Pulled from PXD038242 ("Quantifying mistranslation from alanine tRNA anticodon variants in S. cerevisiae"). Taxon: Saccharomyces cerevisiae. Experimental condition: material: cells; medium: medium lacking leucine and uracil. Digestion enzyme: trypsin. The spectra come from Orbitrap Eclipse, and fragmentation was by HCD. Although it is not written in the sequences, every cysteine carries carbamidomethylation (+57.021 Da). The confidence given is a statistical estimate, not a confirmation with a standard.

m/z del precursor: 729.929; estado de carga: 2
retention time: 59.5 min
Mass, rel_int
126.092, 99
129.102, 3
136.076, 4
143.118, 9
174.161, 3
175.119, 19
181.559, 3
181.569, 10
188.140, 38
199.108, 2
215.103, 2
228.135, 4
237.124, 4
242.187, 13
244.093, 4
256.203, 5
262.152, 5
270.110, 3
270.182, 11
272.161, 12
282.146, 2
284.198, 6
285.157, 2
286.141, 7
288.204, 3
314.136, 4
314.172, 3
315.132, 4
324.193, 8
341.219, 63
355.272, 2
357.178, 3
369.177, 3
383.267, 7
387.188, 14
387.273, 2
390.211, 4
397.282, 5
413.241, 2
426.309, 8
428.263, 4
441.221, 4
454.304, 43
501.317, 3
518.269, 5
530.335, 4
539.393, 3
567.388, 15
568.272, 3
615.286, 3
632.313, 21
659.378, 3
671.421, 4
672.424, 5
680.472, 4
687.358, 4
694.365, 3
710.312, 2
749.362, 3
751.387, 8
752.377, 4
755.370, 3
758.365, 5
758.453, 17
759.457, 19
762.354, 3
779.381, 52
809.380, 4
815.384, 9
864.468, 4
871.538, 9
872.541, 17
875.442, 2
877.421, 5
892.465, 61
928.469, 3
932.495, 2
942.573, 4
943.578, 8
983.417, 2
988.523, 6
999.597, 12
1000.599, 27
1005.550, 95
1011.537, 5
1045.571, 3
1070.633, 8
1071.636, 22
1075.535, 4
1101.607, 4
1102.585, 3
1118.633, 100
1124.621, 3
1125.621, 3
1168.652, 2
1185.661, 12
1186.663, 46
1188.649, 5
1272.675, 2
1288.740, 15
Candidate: K(ac)K(ac)ILLFNQQSR (highly likely, 90%)
Formula: C66H111N19O18
Theoretical neutral mass: 1457.8354 Da
Intensity explained: 57%
From protein: Folylpolyglutamate synthase (MET7, Q08645)
Organism: Saccharomyces cerevisiae
Observed mass: 1457.843 Da
Residues whose order the peaks leave open: none
Peak assignments: immonium K(ac)-NH3 at 126.09 | a1 at 143.12 | y1 at 175.12 | K(ac)I-CO internal at 256.20 | y2 at 262.15 | K(ac)I internal at 284.20 | b2-NH3 at 324.19 | b2 at 341.22 | y3 at 390.21 | K(ac)IL internal at 397.28 | a3 at 426.31 | b3 at 454.30 | y4 at 518.27 | a4 at 539.39 | b4 at 567.39 | y5-NH3 at 615.29 | y5 at 632.31 | b5 at 680.47 | y6-NH3 at 762.35 | y6 at 779.38 | y7-NH3 at 875.44 | y7 at 892.47 | y8-NH3 at 988.52 | y8 at 1005.55 | y9-NH3 at 1101.61 | y9 at 1118.63 | y10 at 1288.74